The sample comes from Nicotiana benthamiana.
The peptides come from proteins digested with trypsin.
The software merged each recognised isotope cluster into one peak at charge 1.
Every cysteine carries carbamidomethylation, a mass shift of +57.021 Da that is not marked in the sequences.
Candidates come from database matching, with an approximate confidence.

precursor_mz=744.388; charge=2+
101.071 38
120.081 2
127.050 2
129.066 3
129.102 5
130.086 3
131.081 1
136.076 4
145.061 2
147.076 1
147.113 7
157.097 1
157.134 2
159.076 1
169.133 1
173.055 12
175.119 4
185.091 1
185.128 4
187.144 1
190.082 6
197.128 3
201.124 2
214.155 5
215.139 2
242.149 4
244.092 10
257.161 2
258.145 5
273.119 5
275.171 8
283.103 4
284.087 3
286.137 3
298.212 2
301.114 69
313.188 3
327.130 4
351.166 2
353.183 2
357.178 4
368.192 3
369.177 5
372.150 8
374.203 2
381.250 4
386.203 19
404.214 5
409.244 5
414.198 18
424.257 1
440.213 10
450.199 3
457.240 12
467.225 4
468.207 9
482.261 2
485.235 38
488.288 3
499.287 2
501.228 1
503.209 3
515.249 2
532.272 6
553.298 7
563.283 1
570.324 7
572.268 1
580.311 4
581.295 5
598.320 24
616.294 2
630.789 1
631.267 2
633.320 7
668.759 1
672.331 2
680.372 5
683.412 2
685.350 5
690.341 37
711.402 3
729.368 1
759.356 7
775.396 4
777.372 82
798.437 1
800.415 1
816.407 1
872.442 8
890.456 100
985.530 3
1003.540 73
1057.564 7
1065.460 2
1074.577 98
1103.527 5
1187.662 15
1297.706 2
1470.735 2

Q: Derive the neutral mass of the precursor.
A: From (m/z − 1.00728) × 2 we get 1486.761 Da.

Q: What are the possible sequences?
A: GDQIAIISGTQEQK 0.99

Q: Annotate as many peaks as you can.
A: y1 (147.113); y2 (275.171); y3 (404.214); y4 (532.272); y5 (633.320); y6 (690.341); y7 (777.372); y8 (890.456); y9 (1003.540); y10 (1074.577); y11 (1187.662); b2 (173.055); b3 (301.114); b4 (414.198); b5 (485.235); b6 (598.320); b7 (711.402); b8 (798.437); y1-H2O (129.102); y1-NH3 (130.086); y2-H2O (257.161); y2-NH3 (258.145); y3-H2O (386.203); y4-NH3 (515.249); y5-NH3 (616.294); y6-H2O (672.331); y7-H2O (759.356); y8-H2O (872.442); y9-H2O (985.530); y12-H2O (1297.706); b3-H2O (283.103); b3-NH3 (284.087); b5-H2O (467.225); b5-NH3 (468.207); b6-H2O (580.311); b6-NH3 (581.295); a2 (145.061); a3 (273.119); a5 (457.240); a6 (570.324); a7 (683.412); int. GT-CO (131.081); int. IA-CO (157.134); int. GT (159.076); int. IA (185.128); int. IS (201.124); int. QI-CO (214.155); int. QI (242.149); int. DQ (244.092); int. IAI (298.212); int. QIA (313.188); int. DQI (357.178); Q immonium (101.071)